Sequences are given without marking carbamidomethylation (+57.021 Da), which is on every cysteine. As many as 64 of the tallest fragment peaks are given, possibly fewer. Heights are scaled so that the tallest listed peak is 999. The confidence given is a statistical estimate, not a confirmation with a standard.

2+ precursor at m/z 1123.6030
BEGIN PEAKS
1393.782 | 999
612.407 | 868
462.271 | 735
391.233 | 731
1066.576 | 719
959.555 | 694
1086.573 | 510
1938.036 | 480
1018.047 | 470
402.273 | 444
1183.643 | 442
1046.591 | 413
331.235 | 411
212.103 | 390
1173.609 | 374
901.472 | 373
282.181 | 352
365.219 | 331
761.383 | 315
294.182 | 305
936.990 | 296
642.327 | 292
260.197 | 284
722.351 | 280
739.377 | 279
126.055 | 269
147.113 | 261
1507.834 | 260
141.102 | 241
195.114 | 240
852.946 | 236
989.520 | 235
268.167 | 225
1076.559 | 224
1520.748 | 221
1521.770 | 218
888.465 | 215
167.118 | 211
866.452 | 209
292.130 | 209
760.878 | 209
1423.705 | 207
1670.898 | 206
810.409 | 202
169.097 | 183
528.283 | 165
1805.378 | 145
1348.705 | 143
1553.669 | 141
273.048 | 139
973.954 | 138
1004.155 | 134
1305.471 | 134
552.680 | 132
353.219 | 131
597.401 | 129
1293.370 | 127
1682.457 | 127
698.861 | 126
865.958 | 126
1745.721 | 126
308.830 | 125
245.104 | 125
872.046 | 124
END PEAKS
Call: (carb)-APPPVAYNPIHSPSYPLAALK
Chance of being right: 99%
Other possibilities: none close
Molecular formula: C106H160N26O28
Theoretical neutral mass: 2245.1895 Da
Intensity explained: 60%
Bond coverage: 14 of 20
Taxon: Homo sapiens
Observed mass: 2245.191 Da
Annotated peaks:
BEGIN PEAKS
1393.782 | 999 (y13)
612.407 | 868 (y6)
462.271 | 735 (internal PPPVA)
391.233 | 731 (internal PPPV)
1066.576 | 719 (y20²⁺)
959.555 | 694 (y9)
1086.573 | 510 (none)
1938.036 | 480 (y18)
1018.047 | 470 (y19²⁺)
402.273 | 444 (y4)
1183.643 | 442 (y11)
1046.591 | 413 (y10)
331.235 | 411 (y3)
212.103 | 390 (b2)
1173.609 | 374 (none)
901.472 | 373 (none)
282.181 | 352 (internal PLA)
365.219 | 331 (internal PPVA)
761.383 | 315 (none)
294.182 | 305 (internal PPV)
936.990 | 296 (none)
642.327 | 292 (internal PPVAYN)
260.197 | 284 (y2)
722.351 | 280 (none)
739.377 | 279 (b7)
126.055 | 269 (none)
147.113 | 261 (y1)
1507.834 | 260 (y14)
141.102 | 241 (none)
195.114 | 240 (internal PP)
852.946 | 236 (none)
989.520 | 235 (none)
268.167 | 225 (internal PVA)
1076.559 | 224 (none)
1520.748 | 221 (none)
1521.770 | 218 (none)
888.465 | 215 (none)
167.118 | 211 (internal PP-CO)
866.452 | 209 (none)
292.130 | 209 (none)
760.878 | 209 (none)
1423.705 | 207 (none)
1670.898 | 206 (y15)
810.409 | 202 (none)
169.097 | 183 (none)
528.283 | 165 (internal PPVAY)
1805.378 | 145 (none)
1348.705 | 143 (none)
1553.669 | 141 (none)
273.048 | 139 (none)
973.954 | 138 (none)
1004.155 | 134 (none)
1305.471 | 134 (none)
552.680 | 132 (none)
353.219 | 131 (internal PLAA)
597.401 | 129 (none)
1293.370 | 127 (none)
1682.457 | 127 (none)
698.861 | 126 (none)
865.958 | 126 (none)
1745.721 | 126 (none)
308.830 | 125 (none)
245.104 | 125 (none)
872.046 | 124 (none)
END PEAKS

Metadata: Source organism: Homo sapiens. Sample conditions: clinical group: histologically normal; time: adult; material: colon; extract: basic reversed-phase peptide fractionation; method: basic reversed-phase fractionation, LTQ Orbitrap Elite; fraction: 23. Digestion enzyme: trypsin. Which fragmentation method? HCD.